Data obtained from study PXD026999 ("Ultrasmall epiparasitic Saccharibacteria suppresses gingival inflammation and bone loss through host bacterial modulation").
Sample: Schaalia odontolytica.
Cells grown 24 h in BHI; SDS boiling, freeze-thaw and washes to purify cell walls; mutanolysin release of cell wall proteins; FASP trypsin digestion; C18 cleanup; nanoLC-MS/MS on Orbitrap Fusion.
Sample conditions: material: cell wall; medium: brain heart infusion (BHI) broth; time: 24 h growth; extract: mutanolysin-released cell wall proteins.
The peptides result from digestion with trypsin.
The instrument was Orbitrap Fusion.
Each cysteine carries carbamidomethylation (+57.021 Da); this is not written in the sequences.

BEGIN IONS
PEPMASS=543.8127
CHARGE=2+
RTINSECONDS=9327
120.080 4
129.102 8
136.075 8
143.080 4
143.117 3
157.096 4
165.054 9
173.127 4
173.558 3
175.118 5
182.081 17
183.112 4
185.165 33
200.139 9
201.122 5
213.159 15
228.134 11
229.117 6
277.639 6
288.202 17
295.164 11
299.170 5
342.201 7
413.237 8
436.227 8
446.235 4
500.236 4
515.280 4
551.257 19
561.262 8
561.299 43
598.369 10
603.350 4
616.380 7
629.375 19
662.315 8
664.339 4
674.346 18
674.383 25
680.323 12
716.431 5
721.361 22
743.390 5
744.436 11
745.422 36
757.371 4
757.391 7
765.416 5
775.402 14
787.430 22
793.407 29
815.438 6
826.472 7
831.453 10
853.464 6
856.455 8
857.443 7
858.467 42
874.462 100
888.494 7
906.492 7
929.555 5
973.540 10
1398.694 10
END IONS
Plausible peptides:
1. LVEAIGTDLR 0.99
Mods: none
Calculated monoisotopic mass: 1085.6081 Da
Matched intensity: 42%
Bond coverage: 7 of 9
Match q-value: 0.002
Protein match: Phosphoglucosamine mutase (glmM, A0A2X0VPB5)
Protein positions: 166-175
Taxon: Schaalia odontolytica
Measured neutral mass: 1085.611 Da
Termini: one end was not made by the enzyme
Order not fixed by the main ion series: G6-D8
Assignments: [(874.46, "y8"), (561.30, "y5"), (745.42, "y7"), (185.17, "a2"), (674.38, "y6"), (288.20, "y2"), (213.16, "b2"), (973.54, "y9"), (413.24, "b4"), (856.46, "y8-H2O"), (857.44, "y8-NH3"), (342.20, "b3"), (229.12, "int. VE"), (175.12, "y1"), (201.12, "int. VE-CO")]